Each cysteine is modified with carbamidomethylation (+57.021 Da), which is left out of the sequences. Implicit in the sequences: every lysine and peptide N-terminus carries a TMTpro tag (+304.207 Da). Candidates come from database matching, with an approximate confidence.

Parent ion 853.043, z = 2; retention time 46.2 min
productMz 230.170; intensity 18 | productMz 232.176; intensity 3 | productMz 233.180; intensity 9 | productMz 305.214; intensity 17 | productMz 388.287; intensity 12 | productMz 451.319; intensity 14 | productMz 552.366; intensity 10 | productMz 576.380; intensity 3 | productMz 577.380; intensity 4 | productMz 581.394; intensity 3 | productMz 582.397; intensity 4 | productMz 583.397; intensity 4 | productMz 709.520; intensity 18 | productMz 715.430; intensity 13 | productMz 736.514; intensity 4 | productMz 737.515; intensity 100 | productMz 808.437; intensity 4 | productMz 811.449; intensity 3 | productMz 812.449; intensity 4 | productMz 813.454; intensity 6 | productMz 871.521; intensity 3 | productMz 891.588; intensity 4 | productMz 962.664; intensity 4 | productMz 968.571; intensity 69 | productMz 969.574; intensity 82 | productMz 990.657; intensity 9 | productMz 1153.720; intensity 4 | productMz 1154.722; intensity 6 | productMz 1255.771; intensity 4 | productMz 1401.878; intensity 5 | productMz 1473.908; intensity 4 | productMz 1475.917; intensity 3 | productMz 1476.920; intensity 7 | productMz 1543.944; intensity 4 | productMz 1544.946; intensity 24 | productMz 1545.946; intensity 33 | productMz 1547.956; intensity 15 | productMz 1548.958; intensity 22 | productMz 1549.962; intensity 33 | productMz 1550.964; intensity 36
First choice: KPGVYTK, probability 0.99
Modifications: only the fixed ones; Share of listed intensity explained: 56%; Stretches of unproven order: none
Assigned peaks:
ion	m/z
tag ion	305.21
y1+	451.32
y2+	552.37
a1+	709.52
y3+	715.43
b1+	737.52
y5+	871.52
b3+	891.59
a4+	962.66
y6+	968.57
y6+ isotope	969.57
b4+	990.66
b5+	1153.72
b5+ isotope	1154.72

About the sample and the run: The sample under study is from Homo sapiens. The digesting enzyme was trypsin. Mass spectrometer Orbitrap Exploris 480, fragmentation HCD.